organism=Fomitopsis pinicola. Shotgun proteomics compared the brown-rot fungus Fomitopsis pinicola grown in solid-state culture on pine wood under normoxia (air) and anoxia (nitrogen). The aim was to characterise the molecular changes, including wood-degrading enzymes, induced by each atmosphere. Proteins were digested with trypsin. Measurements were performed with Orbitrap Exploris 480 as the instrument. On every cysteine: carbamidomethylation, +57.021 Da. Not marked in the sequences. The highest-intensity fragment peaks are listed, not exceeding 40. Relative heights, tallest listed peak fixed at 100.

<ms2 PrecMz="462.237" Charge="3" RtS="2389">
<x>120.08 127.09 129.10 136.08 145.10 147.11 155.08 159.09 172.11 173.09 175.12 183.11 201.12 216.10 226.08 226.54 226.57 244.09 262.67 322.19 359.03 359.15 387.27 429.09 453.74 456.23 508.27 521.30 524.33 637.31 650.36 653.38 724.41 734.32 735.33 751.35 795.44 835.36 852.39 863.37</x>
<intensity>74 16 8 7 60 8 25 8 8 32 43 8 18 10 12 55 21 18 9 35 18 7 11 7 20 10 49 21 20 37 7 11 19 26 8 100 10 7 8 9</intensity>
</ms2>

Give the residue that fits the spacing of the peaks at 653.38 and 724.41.
Between the peaks lies a gap of 71.03, matching alanine (A), for which the residue mass is 71.04.

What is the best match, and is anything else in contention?
QAFDQAAEHLVR (confidence 99%)

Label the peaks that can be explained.
120.08: imm(F); 175.12: y1; 453.74: y8-NH3++; 524.33: y4; 724.41: y6; 653.38: y5; 387.27: y3; 795.44: y7; 456.23: precursor-H2O+++; 262.67: y4++; 172.11: a2